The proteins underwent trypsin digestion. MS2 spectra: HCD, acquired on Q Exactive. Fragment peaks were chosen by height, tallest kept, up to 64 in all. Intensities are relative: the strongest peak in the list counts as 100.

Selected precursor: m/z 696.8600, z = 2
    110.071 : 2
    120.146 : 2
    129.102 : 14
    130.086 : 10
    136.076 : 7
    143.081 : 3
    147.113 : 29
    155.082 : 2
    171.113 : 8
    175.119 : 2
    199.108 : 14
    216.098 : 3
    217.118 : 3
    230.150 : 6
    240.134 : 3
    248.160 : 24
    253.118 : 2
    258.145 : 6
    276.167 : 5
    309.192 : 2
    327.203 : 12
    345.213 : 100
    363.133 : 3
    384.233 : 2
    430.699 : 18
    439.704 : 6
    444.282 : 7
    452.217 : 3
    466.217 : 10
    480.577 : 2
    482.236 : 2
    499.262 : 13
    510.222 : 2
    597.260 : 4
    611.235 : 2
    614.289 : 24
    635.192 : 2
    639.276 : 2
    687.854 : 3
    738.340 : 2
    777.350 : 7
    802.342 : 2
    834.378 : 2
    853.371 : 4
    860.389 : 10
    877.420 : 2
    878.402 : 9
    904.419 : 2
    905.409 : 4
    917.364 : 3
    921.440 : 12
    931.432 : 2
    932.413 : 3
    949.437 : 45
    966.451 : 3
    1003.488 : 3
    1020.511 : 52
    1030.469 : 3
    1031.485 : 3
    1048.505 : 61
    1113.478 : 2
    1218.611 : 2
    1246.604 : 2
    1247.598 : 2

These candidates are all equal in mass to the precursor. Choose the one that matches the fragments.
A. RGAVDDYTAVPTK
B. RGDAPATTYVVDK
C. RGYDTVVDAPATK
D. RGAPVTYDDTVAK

Candidate A, RGAVDDYTAVPTK. The b and y ion matches total 13 for A, 2 for B, 3 for C and 2 for D.

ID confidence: near certain
Peaks accounted for:
- 129.10: y(1)-H2O
- 130.09: y(1)-NH3
- 136.08: imm(Y)
- 147.11: y(1)
- 171.11: int(AV)
- 199.11: int(PT)
- 230.15: y(2)-H2O
- 248.16: y(2)
- 327.20: y(3)-H2O
- 345.21: y(3)
- 384.23: b(4)
- 430.70: b(8)-H2O²⁺
- 439.70: b(8)²⁺
- 444.28: y(4)
- 466.22: b(9)-H2O²⁺
- 482.24: b(5)-NH3
- 499.26: b(5)
- 597.26: b(6)-NH3
- 614.29: b(6)
- 687.85: parent-H2O²⁺
- 777.35: b(7)
- 860.39: b(8)-H2O
- 878.40: b(8)
- 921.44: a(9)
- 931.43: b(9)-H2O
- 932.41: b(9)-NH3
- 949.44: b(9)
- 1020.51: a(10)
- 1031.49: b(10)-NH3
- 1048.51: b(10)
- 1218.61: a(12)
- 1246.60: b(12)
- 1247.60: b(12) 13C